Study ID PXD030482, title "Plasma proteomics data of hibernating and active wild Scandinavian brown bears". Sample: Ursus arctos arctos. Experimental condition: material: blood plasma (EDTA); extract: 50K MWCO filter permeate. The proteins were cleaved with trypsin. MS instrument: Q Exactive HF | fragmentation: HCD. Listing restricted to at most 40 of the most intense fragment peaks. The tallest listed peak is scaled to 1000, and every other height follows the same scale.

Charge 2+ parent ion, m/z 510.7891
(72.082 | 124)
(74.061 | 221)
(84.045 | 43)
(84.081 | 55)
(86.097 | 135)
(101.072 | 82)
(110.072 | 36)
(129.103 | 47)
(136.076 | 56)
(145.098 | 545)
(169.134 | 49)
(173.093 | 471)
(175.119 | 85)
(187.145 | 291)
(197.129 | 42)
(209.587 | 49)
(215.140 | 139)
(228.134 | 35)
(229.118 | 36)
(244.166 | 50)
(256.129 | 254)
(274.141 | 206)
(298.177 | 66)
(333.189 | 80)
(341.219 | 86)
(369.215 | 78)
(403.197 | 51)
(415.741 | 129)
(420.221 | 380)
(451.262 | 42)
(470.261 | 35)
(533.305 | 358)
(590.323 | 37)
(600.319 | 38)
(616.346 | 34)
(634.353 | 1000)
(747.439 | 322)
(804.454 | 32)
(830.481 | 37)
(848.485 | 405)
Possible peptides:
1) TATLTISGTR, probability 99%
Mods: none | Elemental formula: C42H77N13O16 | Precursor error: +2.5 ppm | Explained intensity: 85% | Cleavages seen: 7 of 9 | Protein: Ig-like domain-containing protein (A0A452SXD3) | Location: 124-133 | Neutral mass: 1019.564 Da | Cleavage: one end was not made by the enzyme | Order not shown by the fragments: T1-A2, G8-T9
Assigned peaks:
* 74.061 = a1
* 86.097 = imm(L/I)
* 145.098 = a2
* 173.093 = b2
* 175.119 = y1
* 187.145 = int(TL-28)
* 197.129 = int(TL-18)
* 215.140 = int(TL)
* 256.129 = b3-18
* 274.141 = b3
* 333.189 = y3
* 369.215 = b4-18
* 403.197 = y4-17
* 415.741 = y8-18(2+)
* 420.221 = y4
* 451.262 = y9-18(2+)
* 470.261 = b5-18
* 533.305 = y5
* 616.346 = y6-18
* 634.353 = y6
* 747.439 = y7
* 830.481 = y8-18
* 848.485 = y8